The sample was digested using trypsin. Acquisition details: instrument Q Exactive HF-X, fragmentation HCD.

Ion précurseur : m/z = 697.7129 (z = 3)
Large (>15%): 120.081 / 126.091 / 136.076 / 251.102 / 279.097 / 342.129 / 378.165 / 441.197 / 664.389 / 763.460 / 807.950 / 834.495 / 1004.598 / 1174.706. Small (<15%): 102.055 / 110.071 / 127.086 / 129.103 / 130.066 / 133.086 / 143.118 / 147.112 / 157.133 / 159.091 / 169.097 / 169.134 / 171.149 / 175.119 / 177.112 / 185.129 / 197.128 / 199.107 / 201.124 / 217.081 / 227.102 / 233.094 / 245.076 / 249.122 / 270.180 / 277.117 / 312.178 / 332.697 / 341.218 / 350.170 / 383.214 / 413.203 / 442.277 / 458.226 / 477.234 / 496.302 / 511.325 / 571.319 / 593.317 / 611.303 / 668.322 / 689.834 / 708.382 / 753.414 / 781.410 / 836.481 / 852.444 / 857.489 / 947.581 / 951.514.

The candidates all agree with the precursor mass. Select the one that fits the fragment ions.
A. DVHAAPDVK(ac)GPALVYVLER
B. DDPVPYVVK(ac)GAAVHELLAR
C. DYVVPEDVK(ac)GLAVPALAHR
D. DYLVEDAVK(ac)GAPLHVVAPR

The answer is DYVVPEDVK(ac)GLAVPALAHR, option C. Matches among the b and y ions: 1 for A, 1 for B, 16 for C and 3 for D.

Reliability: almost certain, 99%
Fragment matches: 102.055 = immonium E | 110.071 = immonium H | 126.091 = immonium K(ac)-NH3 | 136.076 = immonium Y | 143.118 = immonium K(ac) | 157.133 = LA-CO internal | 169.097 = PA internal | 169.134 = VP-CO internal | 175.119 = y1 | 185.129 = LA internal | 197.128 = VP internal | 199.107 = PE-CO internal | 217.081 = ED-CO internal | 227.102 = PE internal | 245.076 = ED internal | 251.102 = a2 | 270.180 = VK(ac) internal | 279.097 = b2 | 312.178 = y2 | 332.697 = y6 2+ | 341.218 = K(ac)GL internal | 342.129 = PED internal | 350.170 = a3 | 378.165 = b3 | 383.214 = y3 | 441.197 = VPED internal | 477.234 = b4 | 496.302 = y4 | 611.303 = PEDVK(ac) internal | 664.389 = y6 | 668.322 = PEDVK(ac)G internal | 763.460 = y7 | 807.950 = y15 2+ | 834.495 = y8 | 857.489 = y16 2+ | 947.581 = y9 | 1004.598 = y10 | 1174.706 = y11